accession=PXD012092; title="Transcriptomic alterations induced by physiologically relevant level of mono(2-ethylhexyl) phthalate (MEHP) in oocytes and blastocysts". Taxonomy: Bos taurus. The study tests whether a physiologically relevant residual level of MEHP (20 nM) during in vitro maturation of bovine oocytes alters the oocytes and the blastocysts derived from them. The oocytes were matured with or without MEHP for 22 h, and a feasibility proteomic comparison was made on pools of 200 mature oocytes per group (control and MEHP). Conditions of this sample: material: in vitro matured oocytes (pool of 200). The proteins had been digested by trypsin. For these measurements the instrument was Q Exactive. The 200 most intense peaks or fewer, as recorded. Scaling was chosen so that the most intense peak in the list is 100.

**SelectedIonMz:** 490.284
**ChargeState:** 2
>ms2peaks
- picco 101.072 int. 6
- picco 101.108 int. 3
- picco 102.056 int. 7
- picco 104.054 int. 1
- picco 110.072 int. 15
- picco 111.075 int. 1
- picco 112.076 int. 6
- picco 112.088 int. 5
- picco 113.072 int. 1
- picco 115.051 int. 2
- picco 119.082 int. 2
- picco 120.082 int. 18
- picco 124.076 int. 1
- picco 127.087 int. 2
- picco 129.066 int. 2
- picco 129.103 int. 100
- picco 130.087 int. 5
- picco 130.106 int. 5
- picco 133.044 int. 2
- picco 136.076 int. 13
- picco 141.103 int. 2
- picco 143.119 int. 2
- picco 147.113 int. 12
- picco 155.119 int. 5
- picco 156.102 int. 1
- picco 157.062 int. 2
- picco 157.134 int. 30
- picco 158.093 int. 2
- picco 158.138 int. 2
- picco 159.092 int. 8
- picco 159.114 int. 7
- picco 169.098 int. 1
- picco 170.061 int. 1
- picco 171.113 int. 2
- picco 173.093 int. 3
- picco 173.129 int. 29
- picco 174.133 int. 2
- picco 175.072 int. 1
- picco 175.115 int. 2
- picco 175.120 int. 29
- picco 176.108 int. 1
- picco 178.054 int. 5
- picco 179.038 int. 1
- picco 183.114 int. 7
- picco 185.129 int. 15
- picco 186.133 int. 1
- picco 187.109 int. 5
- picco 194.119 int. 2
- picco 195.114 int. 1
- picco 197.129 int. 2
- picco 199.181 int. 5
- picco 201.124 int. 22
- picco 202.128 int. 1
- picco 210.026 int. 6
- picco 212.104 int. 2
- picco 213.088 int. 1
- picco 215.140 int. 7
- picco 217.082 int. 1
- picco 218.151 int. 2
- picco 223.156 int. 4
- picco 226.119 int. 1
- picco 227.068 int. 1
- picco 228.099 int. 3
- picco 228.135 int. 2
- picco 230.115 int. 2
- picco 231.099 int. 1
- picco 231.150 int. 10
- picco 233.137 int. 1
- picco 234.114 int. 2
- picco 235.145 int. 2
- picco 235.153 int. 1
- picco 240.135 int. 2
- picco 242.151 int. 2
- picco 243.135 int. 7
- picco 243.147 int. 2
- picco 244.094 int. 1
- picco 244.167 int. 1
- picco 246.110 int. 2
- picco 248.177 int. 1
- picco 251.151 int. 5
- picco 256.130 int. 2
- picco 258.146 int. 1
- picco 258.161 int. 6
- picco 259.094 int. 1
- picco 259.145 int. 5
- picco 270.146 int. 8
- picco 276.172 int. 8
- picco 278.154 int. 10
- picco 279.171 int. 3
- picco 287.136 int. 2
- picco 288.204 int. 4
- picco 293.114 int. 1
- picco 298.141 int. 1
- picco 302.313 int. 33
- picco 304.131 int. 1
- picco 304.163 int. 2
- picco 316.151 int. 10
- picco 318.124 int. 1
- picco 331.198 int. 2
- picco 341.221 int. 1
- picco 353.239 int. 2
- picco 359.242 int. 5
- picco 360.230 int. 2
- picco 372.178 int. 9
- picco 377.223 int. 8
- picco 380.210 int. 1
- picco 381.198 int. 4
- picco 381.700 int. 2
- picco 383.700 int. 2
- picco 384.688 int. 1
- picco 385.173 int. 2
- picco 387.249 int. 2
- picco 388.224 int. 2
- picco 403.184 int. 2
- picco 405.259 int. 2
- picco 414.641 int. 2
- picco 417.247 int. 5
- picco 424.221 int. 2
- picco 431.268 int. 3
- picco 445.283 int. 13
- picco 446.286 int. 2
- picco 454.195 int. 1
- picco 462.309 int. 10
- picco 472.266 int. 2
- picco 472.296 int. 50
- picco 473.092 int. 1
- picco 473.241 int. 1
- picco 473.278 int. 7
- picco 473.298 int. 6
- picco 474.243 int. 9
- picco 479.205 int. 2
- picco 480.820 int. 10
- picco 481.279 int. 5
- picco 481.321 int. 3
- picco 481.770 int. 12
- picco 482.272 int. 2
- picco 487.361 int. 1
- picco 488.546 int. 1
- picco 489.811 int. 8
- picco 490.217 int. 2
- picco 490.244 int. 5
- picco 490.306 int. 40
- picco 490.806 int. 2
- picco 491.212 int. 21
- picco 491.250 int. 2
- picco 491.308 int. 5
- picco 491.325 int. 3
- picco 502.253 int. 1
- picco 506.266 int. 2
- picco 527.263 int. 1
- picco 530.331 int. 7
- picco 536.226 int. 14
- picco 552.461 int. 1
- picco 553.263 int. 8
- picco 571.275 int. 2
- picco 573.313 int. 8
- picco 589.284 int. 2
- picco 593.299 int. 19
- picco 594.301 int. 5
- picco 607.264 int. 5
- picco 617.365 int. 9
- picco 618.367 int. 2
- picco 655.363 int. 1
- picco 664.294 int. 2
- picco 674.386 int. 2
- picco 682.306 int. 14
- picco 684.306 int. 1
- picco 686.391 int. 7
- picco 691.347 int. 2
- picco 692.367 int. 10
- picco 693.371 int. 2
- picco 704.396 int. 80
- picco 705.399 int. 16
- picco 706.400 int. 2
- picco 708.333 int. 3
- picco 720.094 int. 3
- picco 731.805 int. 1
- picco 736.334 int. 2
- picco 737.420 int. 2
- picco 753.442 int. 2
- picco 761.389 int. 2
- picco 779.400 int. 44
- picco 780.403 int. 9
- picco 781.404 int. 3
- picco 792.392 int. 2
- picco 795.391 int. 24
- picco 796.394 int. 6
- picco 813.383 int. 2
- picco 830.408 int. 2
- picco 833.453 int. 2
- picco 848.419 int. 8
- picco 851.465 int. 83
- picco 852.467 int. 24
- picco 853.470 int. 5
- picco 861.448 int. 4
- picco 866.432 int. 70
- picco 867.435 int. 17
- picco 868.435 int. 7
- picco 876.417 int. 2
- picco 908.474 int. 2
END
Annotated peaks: 175.120 y1, 288.204 y2, 617.365 y5, 704.396 y6, 851.465 y7, 276.172 b2, 692.367 b6, 158.093 y1-NH3, 686.391 y6-H2O, 833.453 y7-H2O, 258.161 b2-H2O, 259.145 b2-NH3, 101.108 a1, 248.177 a2, 481.279 p-H2O++, 481.770 p-NH3++, 102.056 E immonium, 112.088 R-NH3 immonium, 120.082 F immonium, 482.272 p-NH3++ iso1, 618.367 y5 iso1, 693.371 b6 iso1, 705.399 y6 iso1, 706.400 y6 iso2, 852.467 y7 iso1, 853.470 y7 iso2
Likeliest peptide: KFSESILR
Estimated confidence: firm
Modified residues: none
Formula: C44H74N12O13
Monoisotopic mass: 978.5498 Da
Bonds covered: 5 of 7
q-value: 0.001
Organism: Bos taurus
Measured neutral mass: 978.553 Da